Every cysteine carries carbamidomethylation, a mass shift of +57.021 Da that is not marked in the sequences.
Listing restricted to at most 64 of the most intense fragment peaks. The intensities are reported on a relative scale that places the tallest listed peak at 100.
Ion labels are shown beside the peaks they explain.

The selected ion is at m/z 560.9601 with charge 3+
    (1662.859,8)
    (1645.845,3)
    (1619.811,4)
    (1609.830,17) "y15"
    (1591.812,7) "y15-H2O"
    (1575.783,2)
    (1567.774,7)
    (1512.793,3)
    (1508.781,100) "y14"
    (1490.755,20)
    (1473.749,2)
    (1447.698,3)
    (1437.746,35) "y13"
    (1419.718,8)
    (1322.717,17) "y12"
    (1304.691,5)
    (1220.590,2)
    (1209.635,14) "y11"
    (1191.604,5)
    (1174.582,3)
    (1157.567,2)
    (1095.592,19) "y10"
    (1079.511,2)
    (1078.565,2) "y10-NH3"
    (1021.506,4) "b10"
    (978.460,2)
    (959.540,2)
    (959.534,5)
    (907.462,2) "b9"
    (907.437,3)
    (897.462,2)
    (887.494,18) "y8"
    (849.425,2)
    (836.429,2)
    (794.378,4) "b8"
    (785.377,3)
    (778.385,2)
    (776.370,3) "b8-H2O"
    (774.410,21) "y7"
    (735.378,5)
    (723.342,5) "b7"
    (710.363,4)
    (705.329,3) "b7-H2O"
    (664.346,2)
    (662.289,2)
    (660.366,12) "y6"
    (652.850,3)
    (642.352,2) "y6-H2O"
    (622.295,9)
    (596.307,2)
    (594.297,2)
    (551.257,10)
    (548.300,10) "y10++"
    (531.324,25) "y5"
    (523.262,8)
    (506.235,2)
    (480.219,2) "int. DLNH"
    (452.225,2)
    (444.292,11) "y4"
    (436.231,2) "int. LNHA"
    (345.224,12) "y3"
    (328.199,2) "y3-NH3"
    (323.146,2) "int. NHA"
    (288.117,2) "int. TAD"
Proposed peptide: ATADLNHALNESVAVR
Certainty: high
Molecular formula: C70H117N23O25; Precursor mass error: -0.4 ppm; Intensity explained: 70%; Backbone bonds with an ion: 13 of 15; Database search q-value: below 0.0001; Protein: TonB-dependent receptor (CCNA_00028, A0A0H3C5S7); Position in protein: 204-219; Taxon: Caulobacter vibrioides; Order not fixed by the main ion series: A14-R16

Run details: Taxon: Caulobacter vibrioides NA1000. Recorded for this sample: strain: NA1000; material: whole cells. Peptides were produced with trypsin as the protease. Acquisition was done on timsTOF Pro.